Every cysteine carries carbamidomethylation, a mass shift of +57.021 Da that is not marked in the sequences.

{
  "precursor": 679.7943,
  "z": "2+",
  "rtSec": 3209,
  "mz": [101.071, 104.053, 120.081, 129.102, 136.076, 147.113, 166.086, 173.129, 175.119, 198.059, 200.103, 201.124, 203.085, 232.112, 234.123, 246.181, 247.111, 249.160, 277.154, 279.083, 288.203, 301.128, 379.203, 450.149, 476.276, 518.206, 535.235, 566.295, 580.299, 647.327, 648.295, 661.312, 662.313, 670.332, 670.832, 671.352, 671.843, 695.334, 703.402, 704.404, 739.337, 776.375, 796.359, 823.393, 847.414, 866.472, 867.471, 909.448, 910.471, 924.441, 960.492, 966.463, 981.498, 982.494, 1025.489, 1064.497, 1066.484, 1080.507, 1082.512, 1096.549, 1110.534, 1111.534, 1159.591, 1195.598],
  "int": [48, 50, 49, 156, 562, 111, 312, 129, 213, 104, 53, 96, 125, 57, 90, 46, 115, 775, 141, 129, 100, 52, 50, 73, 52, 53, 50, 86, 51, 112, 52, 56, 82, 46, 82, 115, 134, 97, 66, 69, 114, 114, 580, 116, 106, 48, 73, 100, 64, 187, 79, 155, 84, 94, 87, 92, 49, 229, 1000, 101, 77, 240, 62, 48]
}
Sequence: MM[+15.9949]NGIGGSGDFTR (55%); else M[+15.9949]MNGIGGSGDFTR (45%)
Assigned peaks for the leading candidate:
y8: 796.359
y11: 1080.507
y1: 175.119
y10: 966.463
b2: 279.083
y7: 739.337
y9: 909.448
b4: 450.149
M immonium: 104.053
F immonium: 120.081
Probably co-isolated: YIGTTQEYIDR (2+, m/z 679.83): b2 277.154, y4 566.295, y5 695.334, y6 823.393, y7 924.441, y8 1025.489, y9 1082.512, y10 1195.598

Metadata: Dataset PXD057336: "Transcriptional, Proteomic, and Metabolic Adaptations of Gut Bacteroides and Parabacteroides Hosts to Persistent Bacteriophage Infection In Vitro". Cleaved with trypsin. The mass spectrometer used was Orbitrap Exploris 480, with HCD as the fragmentation method.